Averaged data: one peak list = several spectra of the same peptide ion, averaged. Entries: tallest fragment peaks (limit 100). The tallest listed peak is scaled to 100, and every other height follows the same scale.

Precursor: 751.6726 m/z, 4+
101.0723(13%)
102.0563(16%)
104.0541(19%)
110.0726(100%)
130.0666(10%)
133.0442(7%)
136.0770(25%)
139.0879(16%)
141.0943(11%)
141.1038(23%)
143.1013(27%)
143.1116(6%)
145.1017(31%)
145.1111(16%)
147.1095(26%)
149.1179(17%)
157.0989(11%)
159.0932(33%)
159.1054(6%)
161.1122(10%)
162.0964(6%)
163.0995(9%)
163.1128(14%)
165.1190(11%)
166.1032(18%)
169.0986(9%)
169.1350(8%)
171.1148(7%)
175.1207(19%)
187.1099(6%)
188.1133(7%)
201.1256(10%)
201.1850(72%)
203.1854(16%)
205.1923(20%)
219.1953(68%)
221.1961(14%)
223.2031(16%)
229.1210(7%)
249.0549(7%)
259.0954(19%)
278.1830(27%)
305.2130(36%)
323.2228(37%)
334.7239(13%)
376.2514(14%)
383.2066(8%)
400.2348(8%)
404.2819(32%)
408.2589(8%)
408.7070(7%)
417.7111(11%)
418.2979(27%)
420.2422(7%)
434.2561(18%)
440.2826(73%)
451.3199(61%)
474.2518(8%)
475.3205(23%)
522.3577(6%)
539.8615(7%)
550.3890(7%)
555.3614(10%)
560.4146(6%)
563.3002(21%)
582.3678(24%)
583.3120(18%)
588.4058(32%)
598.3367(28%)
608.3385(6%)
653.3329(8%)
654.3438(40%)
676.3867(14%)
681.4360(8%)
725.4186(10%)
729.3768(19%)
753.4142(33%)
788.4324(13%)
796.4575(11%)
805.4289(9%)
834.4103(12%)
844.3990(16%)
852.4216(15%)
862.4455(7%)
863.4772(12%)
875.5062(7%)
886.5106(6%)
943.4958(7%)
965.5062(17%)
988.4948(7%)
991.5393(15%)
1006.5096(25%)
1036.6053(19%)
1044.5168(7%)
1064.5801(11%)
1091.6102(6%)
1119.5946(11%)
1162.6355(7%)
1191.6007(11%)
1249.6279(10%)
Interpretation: (+304.21)-EEIEGSGILSK(+304.21)DDIIDVMK(+304.21), 0.90
Modified residues: an iTRAQ 8-plex tag on the N-terminus, an iTRAQ 8-plex tag on K11 and an iTRAQ 8-plex tag on K19
Formula: C110[13C]21H223N30[15N]3O43S
Monoisotopic mass: 3002.6614 Da
Share of listed intensity explained: 18%
Taxon: Escherichia coli
Residues the ladder does not order: S6-G7, S10-D13
Ions assigned:
102.0563,immonium E
104.0541,immonium M
305.2130,intact tag
434.2561,b1+
451.3199,y1+
563.3002,b2+
582.3678,y2+
676.3867,b3+
681.4360,y3+
796.4575,y4+
805.4289,b4+
862.4455,b5+
886.5106,y10++
988.4948,b7-H2O+
991.5393,b13++
1006.5096,b7+
1091.6102,y15-NH3++
1119.5946,b8+

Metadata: The sample material stems from Escherichia coli. The method of fragmentation was HCD.